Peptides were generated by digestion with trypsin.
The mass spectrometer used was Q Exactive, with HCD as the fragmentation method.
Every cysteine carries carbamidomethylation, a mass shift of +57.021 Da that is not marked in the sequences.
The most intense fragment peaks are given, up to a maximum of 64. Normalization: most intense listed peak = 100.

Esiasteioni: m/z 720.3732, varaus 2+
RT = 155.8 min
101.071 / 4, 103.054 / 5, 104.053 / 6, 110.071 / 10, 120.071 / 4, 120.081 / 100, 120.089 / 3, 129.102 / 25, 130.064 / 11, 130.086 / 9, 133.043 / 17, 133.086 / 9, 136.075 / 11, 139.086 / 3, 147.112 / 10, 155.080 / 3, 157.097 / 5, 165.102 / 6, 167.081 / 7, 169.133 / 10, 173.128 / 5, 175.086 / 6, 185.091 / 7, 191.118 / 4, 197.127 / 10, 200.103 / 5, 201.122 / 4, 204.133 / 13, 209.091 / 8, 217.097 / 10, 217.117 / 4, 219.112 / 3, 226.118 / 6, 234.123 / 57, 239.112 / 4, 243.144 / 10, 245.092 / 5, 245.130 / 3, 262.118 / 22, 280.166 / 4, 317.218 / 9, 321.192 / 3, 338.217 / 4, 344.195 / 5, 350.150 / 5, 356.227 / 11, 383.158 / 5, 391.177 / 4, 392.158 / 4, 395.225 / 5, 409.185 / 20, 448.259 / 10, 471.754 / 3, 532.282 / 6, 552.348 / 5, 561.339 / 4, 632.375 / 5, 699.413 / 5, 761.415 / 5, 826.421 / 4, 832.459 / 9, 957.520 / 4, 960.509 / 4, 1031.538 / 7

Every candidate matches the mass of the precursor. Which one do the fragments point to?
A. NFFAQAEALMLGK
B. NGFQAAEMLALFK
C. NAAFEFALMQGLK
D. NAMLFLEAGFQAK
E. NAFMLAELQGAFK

Best fit: A
Matching b and y ions: 12 for A, 1 for B, 2 for C, 1 for D and 1 for E.

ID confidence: 99%
Annotation: imm Q (101.071) | imm M (104.053) | imm F (120.081) | y1-H2O (129.102) | y1-NH3 (130.086) | y1 (147.112) | internal-FA-CO (191.118) | internal-AQ (200.103) | y2 (204.133) | internal-FA (219.112) | a2 (234.123) | b2-NH3 (245.092) | internal-LM (245.130) | b2 (262.118) | y3 (317.218) | b3-H2O (391.177) | b3-NH3 (392.158) | b3 (409.185) | y4 (448.259) | y9-H2O^2 (471.754) | y5 (561.339) | y6 (632.375) | y7 (761.415) | y8 (832.459) | y9 (960.509) | y10 (1031.538)